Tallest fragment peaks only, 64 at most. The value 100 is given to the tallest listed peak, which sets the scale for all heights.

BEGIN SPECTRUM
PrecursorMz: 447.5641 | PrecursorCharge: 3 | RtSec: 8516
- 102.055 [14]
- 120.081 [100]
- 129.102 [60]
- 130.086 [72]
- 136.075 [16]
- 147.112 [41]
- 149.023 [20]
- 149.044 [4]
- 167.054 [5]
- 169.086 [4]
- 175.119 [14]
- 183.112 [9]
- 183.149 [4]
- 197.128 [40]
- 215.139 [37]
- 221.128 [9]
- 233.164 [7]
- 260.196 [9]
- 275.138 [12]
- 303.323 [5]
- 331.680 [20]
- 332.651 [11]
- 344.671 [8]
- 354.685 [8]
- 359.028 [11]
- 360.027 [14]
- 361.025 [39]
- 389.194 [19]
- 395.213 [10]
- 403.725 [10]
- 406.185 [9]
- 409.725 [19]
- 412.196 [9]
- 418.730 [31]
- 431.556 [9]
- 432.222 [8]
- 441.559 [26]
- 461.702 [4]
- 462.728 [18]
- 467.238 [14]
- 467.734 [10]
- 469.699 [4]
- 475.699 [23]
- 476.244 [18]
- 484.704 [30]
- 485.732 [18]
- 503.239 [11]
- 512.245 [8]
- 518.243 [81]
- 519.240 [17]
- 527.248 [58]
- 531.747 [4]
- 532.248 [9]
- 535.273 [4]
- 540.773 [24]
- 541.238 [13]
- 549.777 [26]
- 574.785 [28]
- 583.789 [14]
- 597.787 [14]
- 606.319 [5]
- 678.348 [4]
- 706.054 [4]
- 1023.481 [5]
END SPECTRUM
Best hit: ELFDLSPAGIIK, carrying a calcium ion in place of two protons (+37.947 Da) at an undetermined site
Estimated confidence: 35%
Measured neutral mass: 1339.670 Da
Marked peaks:
120.081 → imm. F
130.086 → y1-NH3
129.102 → y1-H2O
147.112 → y1
215.139 → a2
441.559 → parent-H2O^3
549.777 → y10^2
540.773 → y10-H2O^2
476.244 → y9^2
102.055 → a1
467.238 → y9-H2O^2
467.734 → y9-NH3^2
260.196 → y2
606.319 → y11^2

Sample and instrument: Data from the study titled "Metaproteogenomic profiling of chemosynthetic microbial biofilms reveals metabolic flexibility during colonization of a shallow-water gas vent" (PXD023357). Sample conditions: organism: microbial mat metagenome (Epsilon- and Gammaproteobacteria); material: filamentous microbial biofilm; setting: shallow-water marine gas vent, about 3 m depth; extract: total protein, Laemmli buffer and urea, in-gel trypsin digest; method: label-free nanoLC-MS/MS, C18, Q Exactive HF, data-dependent acquisition. The proteins were cleaved with trypsin.